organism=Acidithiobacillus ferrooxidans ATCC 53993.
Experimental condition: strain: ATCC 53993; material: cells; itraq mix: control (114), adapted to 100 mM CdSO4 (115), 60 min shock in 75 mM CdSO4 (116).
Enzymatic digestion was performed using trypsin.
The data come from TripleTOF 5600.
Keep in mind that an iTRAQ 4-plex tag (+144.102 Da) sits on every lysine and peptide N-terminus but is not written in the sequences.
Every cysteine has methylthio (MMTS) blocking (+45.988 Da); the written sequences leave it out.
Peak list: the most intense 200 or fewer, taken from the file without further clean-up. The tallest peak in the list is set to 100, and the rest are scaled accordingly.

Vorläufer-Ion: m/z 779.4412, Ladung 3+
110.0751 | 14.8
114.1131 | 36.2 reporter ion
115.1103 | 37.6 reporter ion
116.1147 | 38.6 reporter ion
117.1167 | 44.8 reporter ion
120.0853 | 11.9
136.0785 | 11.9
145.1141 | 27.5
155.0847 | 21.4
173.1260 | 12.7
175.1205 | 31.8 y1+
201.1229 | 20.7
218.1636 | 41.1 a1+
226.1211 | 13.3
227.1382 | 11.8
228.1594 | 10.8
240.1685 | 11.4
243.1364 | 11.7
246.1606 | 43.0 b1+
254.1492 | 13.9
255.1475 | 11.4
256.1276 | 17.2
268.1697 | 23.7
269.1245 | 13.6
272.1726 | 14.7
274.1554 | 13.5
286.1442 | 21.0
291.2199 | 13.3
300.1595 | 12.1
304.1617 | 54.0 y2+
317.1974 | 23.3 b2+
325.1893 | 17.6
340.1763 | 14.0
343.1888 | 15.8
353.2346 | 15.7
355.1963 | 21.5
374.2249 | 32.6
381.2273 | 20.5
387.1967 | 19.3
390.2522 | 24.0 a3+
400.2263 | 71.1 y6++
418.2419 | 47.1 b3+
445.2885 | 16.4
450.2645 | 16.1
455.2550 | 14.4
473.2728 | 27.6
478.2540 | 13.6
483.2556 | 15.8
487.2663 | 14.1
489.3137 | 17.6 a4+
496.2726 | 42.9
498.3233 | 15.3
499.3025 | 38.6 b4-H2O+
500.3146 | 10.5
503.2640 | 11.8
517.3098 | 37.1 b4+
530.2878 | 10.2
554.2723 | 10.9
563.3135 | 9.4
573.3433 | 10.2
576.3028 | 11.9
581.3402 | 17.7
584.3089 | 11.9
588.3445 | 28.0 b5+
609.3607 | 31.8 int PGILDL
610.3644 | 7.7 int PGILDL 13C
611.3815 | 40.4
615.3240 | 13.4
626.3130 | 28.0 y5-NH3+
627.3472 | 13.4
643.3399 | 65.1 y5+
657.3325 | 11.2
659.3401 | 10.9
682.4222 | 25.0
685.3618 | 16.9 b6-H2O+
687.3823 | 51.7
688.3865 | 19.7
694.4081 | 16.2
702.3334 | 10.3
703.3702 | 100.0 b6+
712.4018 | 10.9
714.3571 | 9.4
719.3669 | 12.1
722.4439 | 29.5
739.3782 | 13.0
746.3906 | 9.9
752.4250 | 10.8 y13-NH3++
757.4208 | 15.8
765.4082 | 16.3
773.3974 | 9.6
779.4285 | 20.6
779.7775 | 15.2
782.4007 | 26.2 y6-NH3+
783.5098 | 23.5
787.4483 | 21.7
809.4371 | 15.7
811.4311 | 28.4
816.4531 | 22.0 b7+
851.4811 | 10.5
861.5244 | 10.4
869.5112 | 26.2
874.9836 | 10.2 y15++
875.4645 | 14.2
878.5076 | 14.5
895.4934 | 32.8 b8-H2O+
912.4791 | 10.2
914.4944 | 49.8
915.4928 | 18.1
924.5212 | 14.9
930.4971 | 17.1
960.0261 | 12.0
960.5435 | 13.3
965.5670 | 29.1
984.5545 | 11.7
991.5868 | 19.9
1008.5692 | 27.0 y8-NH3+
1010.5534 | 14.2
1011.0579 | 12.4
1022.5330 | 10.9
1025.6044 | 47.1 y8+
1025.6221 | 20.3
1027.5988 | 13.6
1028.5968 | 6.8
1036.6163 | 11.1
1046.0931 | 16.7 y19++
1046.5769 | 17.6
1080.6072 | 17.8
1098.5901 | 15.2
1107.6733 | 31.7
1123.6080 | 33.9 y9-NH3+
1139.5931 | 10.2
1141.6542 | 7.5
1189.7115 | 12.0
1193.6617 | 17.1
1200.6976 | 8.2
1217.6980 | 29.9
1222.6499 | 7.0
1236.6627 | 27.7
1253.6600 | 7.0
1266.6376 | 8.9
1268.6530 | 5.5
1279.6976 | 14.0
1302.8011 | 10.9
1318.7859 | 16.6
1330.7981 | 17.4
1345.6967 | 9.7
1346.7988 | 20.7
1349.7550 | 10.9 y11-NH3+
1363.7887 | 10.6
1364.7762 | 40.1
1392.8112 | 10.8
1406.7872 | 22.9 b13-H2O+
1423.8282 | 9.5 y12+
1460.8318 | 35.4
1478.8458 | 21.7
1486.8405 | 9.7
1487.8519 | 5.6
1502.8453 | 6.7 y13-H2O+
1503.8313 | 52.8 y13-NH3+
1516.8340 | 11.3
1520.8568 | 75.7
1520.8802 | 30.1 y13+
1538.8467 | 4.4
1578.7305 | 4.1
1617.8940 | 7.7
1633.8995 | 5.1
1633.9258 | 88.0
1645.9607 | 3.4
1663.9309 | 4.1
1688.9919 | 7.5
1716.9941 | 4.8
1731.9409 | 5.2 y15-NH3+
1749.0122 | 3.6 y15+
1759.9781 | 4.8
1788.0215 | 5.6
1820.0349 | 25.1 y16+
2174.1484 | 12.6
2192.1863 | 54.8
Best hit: TATVADIPGILDLIRPLEER (confident)
Modified residues: only the fixed ones; Theoretical neutral mass: 2335.3233 Da; Precursor error: -9.2 ppm; Intensity explained: 35%; Protein match: Amino-acid acetyltransferase (argA, B7J5W0); Precursor neutral mass: 2335.302 Da; Order taken from the database: G9-D12, P16-E18